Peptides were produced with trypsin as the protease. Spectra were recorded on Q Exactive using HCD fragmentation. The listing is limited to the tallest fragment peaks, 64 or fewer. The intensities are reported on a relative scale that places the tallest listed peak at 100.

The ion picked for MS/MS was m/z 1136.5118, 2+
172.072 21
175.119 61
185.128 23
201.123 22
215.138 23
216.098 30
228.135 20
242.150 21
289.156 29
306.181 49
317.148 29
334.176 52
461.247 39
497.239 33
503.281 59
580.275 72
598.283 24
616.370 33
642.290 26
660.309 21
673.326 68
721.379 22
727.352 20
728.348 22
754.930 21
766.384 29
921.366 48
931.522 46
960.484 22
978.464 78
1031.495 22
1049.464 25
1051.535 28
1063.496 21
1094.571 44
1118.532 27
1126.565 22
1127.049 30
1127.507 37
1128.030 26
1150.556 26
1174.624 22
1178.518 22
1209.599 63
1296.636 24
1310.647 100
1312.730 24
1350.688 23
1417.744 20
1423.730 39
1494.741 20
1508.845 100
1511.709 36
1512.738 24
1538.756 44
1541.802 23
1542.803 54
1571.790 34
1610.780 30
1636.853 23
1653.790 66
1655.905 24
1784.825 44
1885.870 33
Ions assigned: y(4)+ = 503.281, y(5)+ = 616.370, y(9)+ = 1094.571, y(10)+ = 1209.599, y(11)+ = 1310.647, y(12)+ = 1423.730, y(13)+ = 1538.756, y(14)+ = 1653.790, y(15)+ = 1784.825, y(16)+ = 1885.870, b(2)+ = 172.072, precursor-H2O++ = 1127.507, internal-SQT = 317.148
First choice: GNSQTMDDLTDYSDLIQEVK
Reliability: 90%
Modifications: none; Theoretical neutral mass: 2271.0213 Da; Error: -5.4 ppm; Bonds covered: 11 of 19; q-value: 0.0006; Order taken from the database: G1-N2, S3-Q4, Y12-L15, Q17-K20